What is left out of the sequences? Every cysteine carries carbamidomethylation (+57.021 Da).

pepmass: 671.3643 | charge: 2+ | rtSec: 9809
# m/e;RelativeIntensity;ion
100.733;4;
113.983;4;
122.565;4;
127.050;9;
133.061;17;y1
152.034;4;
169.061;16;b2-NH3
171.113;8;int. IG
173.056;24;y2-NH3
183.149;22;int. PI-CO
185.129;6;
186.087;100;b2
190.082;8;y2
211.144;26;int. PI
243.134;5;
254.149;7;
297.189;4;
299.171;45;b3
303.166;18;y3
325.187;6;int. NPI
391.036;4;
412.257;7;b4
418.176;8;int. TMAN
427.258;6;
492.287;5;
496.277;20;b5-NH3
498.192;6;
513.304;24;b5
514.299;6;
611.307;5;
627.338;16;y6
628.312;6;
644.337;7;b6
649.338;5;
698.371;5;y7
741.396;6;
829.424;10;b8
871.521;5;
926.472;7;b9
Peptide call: GQILTMANPIIGN 0.99
Modified residues: none; Bond coverage: 11 of 12; From protein: Carbamoyl-phosphate synthase [ammonia], mitochondrial (CPS1, P31327); Protein positions: 91-103; Species: Homo sapiens

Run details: Taxon: Homo sapiens. The sample: method: Q Exactive, LC-MS/MS. Spectra were acquired by HCD fragmentation.